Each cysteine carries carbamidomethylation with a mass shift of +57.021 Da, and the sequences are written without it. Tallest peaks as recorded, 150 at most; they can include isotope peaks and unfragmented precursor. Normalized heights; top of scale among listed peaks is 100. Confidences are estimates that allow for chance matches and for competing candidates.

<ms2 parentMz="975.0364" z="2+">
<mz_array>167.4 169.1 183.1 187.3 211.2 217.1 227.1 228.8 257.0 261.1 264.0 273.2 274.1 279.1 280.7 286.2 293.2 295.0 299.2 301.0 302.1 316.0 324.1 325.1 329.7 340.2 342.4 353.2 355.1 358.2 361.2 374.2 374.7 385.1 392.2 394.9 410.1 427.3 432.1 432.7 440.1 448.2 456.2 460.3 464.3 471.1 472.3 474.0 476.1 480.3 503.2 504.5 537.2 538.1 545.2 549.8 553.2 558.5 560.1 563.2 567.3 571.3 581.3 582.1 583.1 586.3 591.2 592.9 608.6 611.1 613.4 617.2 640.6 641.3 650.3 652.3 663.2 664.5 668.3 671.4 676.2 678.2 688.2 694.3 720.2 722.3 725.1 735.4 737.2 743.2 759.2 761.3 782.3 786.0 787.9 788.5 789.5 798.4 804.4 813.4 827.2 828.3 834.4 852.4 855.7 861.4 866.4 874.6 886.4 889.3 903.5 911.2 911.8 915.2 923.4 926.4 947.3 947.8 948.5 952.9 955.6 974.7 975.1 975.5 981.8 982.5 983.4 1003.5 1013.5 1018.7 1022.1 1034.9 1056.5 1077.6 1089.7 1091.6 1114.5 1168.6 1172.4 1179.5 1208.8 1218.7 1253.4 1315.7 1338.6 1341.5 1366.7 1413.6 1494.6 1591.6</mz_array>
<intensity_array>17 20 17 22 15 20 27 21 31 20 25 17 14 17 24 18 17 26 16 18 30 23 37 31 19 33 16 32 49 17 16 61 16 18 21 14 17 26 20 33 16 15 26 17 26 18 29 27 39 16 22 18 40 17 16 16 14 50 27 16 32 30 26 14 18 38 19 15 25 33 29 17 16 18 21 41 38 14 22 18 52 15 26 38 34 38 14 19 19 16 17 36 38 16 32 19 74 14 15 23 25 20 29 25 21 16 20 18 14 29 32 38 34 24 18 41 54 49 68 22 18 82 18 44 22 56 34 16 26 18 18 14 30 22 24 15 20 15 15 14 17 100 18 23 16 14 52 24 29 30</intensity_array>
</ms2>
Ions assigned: 261.1 -> b(2), 340.2 -> b(3)-18, 358.2 -> b(3), 471.1 -> b(4), 476.1 -> y(4), 545.2 -> y(5)-18, 563.2 -> y(5), 676.2 -> y(6), 789.5 -> y(7), 947.3 -> y(9), 1018.7 -> y(10), 1218.7 -> y(12), 1591.6 -> y(15)
Possible sequences:
1. M(+15.99)LPIIFSLAGTILSEAEK (fairly confident, 90%)
Mods: oxidation on M1 | Elemental formula: C89H149N19O27S | Calculated monoisotopic mass: 1948.0591 Da | Error: -0.4 ppm | Share of listed intensity explained: 13% | Protein: beta-N-acetylhexosaminidase (Tery_3725, Q10Y93)

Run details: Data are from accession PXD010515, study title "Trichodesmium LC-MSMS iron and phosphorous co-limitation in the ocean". The material is from Trichodesmium erythraeum IMS101. Conditions of this sample: strain: IMS101. Digestion protease: trypsin. Run on Orbitrap Fusion. Fragments were measured at unit resolution, so match them within 0.5 m/z.